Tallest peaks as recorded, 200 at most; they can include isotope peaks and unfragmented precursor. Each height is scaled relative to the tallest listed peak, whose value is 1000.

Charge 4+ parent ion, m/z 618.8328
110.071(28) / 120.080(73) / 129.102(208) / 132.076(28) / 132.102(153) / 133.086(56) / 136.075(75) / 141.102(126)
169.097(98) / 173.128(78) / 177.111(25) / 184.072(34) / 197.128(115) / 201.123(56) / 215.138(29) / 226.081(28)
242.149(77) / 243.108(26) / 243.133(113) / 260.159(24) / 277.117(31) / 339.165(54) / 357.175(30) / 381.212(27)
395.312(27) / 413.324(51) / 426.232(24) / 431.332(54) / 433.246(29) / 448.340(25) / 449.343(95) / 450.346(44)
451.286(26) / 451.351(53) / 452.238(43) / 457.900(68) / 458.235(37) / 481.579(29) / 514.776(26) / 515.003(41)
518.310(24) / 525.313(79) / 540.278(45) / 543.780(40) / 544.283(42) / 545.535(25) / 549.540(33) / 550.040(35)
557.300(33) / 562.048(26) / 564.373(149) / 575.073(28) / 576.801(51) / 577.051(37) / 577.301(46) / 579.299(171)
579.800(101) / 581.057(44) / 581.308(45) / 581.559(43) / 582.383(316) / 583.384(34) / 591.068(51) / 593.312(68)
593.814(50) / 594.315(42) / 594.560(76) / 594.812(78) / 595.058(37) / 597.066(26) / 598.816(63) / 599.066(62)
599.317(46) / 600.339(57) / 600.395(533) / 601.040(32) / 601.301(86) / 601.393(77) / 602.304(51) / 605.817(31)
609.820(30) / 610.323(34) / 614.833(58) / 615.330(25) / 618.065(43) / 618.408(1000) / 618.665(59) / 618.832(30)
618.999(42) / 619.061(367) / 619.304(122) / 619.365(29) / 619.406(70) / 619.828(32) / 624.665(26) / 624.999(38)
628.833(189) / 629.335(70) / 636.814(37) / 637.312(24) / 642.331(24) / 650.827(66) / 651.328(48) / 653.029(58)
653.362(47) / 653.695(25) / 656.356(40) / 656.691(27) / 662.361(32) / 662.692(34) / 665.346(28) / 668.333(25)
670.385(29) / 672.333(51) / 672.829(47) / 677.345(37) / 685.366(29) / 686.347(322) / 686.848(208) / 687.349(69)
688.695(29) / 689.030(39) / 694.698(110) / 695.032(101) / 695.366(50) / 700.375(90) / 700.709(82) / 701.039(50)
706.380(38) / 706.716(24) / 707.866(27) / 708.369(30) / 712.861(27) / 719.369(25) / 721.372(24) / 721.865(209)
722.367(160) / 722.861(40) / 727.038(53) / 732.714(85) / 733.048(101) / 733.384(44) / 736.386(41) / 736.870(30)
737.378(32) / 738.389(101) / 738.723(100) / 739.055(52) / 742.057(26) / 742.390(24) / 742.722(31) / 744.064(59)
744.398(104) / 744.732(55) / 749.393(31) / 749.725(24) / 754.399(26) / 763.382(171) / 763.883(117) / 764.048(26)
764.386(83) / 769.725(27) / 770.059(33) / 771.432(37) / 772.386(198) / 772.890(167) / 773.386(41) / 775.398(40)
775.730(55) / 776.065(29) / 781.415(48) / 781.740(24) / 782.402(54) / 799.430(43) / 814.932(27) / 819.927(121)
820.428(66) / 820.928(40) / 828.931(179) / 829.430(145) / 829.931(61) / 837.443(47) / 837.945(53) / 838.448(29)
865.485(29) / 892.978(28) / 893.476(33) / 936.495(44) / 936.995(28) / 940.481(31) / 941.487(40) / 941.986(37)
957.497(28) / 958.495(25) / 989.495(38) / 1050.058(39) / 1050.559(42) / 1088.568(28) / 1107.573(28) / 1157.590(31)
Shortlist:
1) APSLRPKDYEVDATLKSLNNQI - 0.99
Modified residues: none; Error: +0.0 ppm; Protein: Collagen alpha-2(I) chain (COL1A2, P08123); Species: Homo sapiens; Observed mass: 2471.302 Da; Order taken from the database: A1-P2, S3-R5, P6-D8
Explained peaks:
132.10  y1
136.08  Y immonium
141.10  a2
169.10  b2
242.15  y2-H2O
243.13  y2-NH3
260.16  y2
357.18  y3-NH3
433.25  b8 2+
457.90  b12 3+
458.24  b12 3+ iso1
481.58  b13 3+
514.78  b9 2+
525.31  b5
579.30  b10 2+
579.80  b10 2+ iso1
618.83  precursor 4+
624.67  b17 3+
625.00  b17 3+ iso1
628.83  b11 2+
629.34  b11 2+ iso1
662.36  b18 3+
662.69  b18 3+ iso1
677.35  b12-H2O 2+
686.35  b12 2+
686.85  b12 2+ iso1
687.35  b12 2+ iso2
700.38  b19 3+
700.71  b19 3+ iso1
701.04  b19 3+ iso2
712.86  b13-H2O 2+
721.87  b13 2+
722.37  b13 2+ iso1
738.39  b20 3+
738.72  b20 3+ iso1
739.06  b20 3+ iso2
763.38  b14-H2O 2+
763.88  b14-H2O 2+ iso1
764.39  b14-H2O 2+ iso2
772.39  b14 2+
772.89  b14 2+ iso1
773.39  b14 2+ iso2
799.43  y7-NH3
819.93  b15-H2O 2+
820.43  b15-H2O 2+ iso1
820.93  b15-H2O 2+ iso2
828.93  b15 2+
829.43  b15 2+ iso1
829.93  b15 2+ iso2
865.49  b8
892.98  b16 2+
893.48  b16 2+ iso1
936.50  b17 2+
937.00  b17 2+ iso1
1050.06  b19 2+
1050.56  b19 2+ iso1
1157.59  b10

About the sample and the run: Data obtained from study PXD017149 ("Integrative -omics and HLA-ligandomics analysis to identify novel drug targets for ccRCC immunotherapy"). Organism of origin: Homo sapiens. HLA ligandomics of clear cell renal cell carcinoma tumors, paired non-tumor kidney tissue and benign tissues was used to find tumor-exclusive HLA-presented peptides. These were intersected with ccRCC-enriched pathway genes from transcriptomics to propose immunotherapy targets. Experimental condition: material: tumor tissue; clinical group: clear cell renal cell carcinoma; extract: HLA class II peptides (Tü39 and L243 immunoprecipitation). Protease: none. Instrument and fragmentation method: LTQ Orbitrap, HCD.